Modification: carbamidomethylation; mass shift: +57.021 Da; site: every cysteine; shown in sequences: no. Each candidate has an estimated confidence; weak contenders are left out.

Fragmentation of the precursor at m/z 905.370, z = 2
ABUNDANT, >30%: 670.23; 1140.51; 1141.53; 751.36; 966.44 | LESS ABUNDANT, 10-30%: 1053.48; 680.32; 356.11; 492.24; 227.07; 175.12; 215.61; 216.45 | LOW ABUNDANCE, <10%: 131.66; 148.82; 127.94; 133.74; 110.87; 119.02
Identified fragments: 175.12 -> y1 +R; 492.24 -> y4 +STE; 680.32 -> y6 +ST; 751.36 -> y7 +A; 966.44 -> y9 +SQ; 1053.48 -> y10 +S; 1140.51 -> y11 +S; 227.07 -> b2 +(-17.03)-QD; 356.11 -> b3 +E; 670.23 -> b6 +ENA
Putative peptide: (-17.03)-QDEENASSSQASTSTER
Probability: 99%
PTMs: cyclisation to pyroglutamate on the N-terminus
Monoisotopic mass: 1808.7297 Da
Intensity explained: 75%
Protein: Melanoma-associated antigen B4 (MAGEB4, O15481)
Protein positions: 87-103
Species: Homo sapiens
Observed mass: 1808.725 Da
Residues whose order the peaks leave open: Q1-D2, E4-A6, S9-Q10, S12-T13, S14-E16

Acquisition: Organism(s): Homo sapiens. Fragmented by HCD.